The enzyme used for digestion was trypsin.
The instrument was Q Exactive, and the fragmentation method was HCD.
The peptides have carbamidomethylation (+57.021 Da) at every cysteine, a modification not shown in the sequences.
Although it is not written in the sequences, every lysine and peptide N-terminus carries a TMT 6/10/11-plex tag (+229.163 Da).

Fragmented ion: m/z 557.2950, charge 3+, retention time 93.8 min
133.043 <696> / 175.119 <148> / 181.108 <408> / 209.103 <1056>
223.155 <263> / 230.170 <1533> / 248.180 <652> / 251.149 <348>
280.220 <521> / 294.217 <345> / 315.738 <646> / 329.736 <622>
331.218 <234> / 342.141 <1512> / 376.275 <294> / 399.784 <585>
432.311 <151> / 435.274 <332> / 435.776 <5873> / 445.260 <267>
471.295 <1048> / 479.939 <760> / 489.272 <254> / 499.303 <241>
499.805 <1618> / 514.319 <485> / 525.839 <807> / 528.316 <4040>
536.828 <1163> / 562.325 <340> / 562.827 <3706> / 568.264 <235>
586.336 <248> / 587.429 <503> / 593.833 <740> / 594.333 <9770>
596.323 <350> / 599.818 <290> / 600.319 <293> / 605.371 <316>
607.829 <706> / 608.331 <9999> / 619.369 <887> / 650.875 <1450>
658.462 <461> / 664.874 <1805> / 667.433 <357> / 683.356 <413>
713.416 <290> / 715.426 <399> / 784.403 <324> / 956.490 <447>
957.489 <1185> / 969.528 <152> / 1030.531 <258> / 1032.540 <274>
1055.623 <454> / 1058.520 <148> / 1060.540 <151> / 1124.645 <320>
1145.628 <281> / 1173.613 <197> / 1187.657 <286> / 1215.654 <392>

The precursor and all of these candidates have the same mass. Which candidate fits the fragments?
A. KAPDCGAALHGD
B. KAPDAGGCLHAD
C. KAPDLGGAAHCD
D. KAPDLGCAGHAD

B
Ion matches (b and y): 5 for A, 13 for B, 5 for C and 7 for D.

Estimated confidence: 99%
Ions assigned: b8²⁺ (608.33); b4²⁺ (435.78); b7²⁺ (528.32); b9²⁺ (664.87); b6²⁺ (499.81); intact tag (230.17); y3 (342.14); internal HA (209.10); b5²⁺ (471.30); immonium C(cam) (133.04); b2²⁺ (329.74); b1 (587.43); b2 (658.46); b7 (1055.62); internal HA-CO (181.11); b8 (1215.65); internal LH (251.15); b1²⁺ (294.22); b8-NH3²⁺ M+1 (600.32); b8-NH3²⁺ (599.82); a8 (1187.66); internal LH-CO (223.16)